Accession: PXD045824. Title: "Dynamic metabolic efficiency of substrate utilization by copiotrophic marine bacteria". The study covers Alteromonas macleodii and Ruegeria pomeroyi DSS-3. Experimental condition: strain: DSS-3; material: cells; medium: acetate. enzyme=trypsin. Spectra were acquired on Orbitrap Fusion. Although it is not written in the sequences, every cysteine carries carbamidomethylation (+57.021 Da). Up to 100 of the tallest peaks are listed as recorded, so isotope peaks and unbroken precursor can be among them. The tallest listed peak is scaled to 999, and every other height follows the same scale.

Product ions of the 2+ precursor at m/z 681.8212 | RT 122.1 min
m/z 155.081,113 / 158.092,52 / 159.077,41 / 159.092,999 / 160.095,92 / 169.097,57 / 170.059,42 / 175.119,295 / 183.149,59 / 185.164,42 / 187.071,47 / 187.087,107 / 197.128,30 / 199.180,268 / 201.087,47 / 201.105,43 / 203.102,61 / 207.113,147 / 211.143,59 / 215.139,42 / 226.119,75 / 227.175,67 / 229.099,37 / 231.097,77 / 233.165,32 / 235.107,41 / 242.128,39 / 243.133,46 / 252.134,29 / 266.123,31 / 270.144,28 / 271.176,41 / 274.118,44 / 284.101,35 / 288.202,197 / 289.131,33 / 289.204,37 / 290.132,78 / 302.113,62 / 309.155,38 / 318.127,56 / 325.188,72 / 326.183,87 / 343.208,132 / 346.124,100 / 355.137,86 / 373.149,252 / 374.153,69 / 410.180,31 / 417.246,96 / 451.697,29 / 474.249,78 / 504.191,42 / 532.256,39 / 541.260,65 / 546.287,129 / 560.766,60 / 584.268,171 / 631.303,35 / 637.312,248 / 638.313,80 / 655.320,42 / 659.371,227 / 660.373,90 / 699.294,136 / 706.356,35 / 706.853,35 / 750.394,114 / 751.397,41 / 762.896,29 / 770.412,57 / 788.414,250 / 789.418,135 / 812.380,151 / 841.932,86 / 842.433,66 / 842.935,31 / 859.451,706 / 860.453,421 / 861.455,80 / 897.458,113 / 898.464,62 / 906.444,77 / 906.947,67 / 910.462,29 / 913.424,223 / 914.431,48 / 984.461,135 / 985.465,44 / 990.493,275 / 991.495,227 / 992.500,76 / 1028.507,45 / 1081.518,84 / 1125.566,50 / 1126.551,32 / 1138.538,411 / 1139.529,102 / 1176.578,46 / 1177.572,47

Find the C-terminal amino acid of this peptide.
R (arginine).

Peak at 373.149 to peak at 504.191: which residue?
gap=131.042; residue=methionine (M); residue mass=131.040

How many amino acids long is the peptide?
Length: 11 residues.

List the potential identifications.
ADWMAELEEIR [almost certain]

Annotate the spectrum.
- 158.09: y1-NH3
- 159.08: a2
- 159.09: Imm-W
- 160.10: Imm-W isotope
- 175.12: y1
- 187.07: b2
- 201.09: int. AE
- 215.14: int. EL-CO
- 243.13: int. EL
- 271.18: y2-NH3
- 274.12: int. DW-CO
- 288.20: y2
- 289.20: y2 isotope
- 290.13: int. WM-CO
- 302.11: int. DW
- 318.13: int. WM
- 355.14: b3-H2O
- 373.15: b3
- 374.15: b3 isotope
- 417.25: y3
- 504.19: b4
- 546.29: y4
- 659.37: y5
- 660.37: y5 isotope
- 788.41: y6
- 789.42: y6 isotope
- 859.45: y7
- 860.45: y7 isotope
- 861.46: y7 2nd isotope
- 990.49: y8
- 991.50: y8 isotope
- 992.50: y8 2nd isotope
- 1176.58: y9
- 1177.57: y9 isotope